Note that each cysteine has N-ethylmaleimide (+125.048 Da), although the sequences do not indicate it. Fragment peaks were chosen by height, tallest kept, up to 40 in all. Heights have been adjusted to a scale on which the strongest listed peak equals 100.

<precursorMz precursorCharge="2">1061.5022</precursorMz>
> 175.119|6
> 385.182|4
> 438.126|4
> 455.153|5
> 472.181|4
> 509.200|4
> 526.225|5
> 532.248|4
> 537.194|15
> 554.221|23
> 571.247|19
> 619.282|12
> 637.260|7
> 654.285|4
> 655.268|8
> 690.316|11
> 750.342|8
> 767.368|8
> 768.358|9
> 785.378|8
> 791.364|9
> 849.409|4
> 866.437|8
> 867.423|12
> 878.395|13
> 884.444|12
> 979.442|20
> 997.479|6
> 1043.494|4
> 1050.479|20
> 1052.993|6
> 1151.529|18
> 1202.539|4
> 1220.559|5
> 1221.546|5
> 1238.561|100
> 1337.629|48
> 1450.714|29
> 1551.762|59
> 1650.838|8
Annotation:
- 175.119: y1
- 532.248: y4
- 619.282: y5
- 690.316: y6
- 791.364: y7
- 878.395: y8
- 979.442: y9
- 1050.479: y10
- 1151.529: y11
- 1238.561: y12
- 1337.629: y13
- 1450.714: y14
- 1551.762: y15
- 1650.838: y16
- 472.181: b5
- 571.247: b6
- 785.378: b8
- 884.444: b9
- 1220.559: y12-H2O
- 455.153: b5-NH3
- 554.221: b6-NH3
- 654.285: b7-H2O
- 655.268: b7-NH3
- 767.368: b8-H2O
- 768.358: b8-NH3
- 866.437: b9-H2O
- 867.423: b9-NH3
- 1052.993: prec-NH3++
- 385.182: int(GNNV)
Best match: GEGNNVTLVSTATSTASNNER (99%)
Modifications: none; Molecular formula: C83H140N28O37; Calculated mass: 2120.9934 Da; Share of listed intensity explained: 88%; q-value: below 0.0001; Protein: THO complex subunit 2 (tho2, E2QCS8); Organism: Drosophila melanogaster

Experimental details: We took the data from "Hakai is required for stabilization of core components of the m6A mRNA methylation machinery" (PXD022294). The sample is from Drosophila melanogaster. Sample conditions: strain: S2R+; material: cells; genotype: control knockdown (lacZ dsRNA). The enzyme used for digestion was trypsin. MS/MS on Q Exactive Plus, fragmentation by HCD.